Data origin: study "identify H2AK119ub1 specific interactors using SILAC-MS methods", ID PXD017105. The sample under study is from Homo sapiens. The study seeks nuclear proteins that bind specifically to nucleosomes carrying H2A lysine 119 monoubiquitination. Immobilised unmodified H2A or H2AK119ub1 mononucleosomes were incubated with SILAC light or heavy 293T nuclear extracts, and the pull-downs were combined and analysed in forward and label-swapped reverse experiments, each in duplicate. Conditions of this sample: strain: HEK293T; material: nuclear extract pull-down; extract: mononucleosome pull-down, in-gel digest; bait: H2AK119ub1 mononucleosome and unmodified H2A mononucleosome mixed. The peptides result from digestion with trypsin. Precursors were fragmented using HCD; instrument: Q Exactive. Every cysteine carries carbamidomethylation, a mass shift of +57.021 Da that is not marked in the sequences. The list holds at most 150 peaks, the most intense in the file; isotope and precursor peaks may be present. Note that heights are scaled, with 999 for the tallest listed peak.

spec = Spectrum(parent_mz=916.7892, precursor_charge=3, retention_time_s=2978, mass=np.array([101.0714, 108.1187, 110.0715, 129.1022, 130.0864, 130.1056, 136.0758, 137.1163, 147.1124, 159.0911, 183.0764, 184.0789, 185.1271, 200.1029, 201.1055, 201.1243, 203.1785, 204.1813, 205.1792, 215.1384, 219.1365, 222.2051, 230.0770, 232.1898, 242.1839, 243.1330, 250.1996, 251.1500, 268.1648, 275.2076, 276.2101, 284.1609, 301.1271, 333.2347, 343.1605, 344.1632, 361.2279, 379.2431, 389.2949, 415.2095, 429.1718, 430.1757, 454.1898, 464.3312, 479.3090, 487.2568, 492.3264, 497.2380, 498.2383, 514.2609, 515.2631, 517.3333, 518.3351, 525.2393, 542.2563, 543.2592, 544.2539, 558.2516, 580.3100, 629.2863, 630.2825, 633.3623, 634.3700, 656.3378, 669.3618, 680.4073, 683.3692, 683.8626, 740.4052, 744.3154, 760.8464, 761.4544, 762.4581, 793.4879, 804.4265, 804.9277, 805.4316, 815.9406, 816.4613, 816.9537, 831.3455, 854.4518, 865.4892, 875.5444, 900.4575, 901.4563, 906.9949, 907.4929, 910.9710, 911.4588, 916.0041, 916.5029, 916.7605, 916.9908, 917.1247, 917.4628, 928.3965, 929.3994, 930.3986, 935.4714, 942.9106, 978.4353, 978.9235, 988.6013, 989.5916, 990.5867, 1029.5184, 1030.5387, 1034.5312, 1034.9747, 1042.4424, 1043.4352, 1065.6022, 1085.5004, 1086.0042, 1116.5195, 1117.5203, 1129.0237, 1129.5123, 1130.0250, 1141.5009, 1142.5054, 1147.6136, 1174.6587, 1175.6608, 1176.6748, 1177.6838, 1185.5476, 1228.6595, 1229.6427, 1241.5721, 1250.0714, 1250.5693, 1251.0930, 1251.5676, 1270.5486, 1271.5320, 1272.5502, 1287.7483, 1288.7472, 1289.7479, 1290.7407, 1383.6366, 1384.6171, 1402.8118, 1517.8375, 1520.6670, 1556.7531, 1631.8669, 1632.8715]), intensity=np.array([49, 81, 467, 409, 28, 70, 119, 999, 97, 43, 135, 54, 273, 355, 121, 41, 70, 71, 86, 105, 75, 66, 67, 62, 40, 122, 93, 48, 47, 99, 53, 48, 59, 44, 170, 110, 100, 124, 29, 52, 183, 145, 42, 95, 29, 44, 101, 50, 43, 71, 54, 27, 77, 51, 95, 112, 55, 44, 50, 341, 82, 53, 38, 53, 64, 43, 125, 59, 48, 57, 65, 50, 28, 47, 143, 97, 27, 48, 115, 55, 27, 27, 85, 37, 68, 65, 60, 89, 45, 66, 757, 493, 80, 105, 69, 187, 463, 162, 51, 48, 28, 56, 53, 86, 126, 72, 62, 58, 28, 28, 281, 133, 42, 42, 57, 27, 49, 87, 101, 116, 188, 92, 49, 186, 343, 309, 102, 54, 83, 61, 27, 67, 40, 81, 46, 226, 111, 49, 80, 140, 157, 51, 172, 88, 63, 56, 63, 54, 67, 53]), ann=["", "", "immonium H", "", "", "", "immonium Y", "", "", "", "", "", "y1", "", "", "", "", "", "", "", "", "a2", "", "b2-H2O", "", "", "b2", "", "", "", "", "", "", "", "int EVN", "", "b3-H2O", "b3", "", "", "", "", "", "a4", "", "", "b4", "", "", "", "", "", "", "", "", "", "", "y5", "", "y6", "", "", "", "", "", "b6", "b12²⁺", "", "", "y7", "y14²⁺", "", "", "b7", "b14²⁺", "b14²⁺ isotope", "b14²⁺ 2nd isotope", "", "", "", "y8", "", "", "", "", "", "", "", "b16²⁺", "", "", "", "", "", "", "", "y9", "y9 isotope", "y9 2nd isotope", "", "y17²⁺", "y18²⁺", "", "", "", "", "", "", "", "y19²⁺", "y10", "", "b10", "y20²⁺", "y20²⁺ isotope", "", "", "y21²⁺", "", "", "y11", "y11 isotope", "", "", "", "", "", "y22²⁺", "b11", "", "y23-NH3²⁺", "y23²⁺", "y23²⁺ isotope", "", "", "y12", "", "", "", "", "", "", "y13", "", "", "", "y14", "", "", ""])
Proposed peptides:
* K(+8)IEISTIASNYHLEVNPSDAGNSDR(+10)	99%
PTMs: a heavy SILAC label on K1 and a heavy SILAC label on R25 | Chemical formula: C103[13C]12H184N28[15N]6O43 | Precursor error: -0.9 ppm | Share of listed intensity explained: 32% | Organism: Homo sapiens | Observed mass: 2747.346 Da | Order not shown by the fragments: K1-I2, S9-N10, G21-D24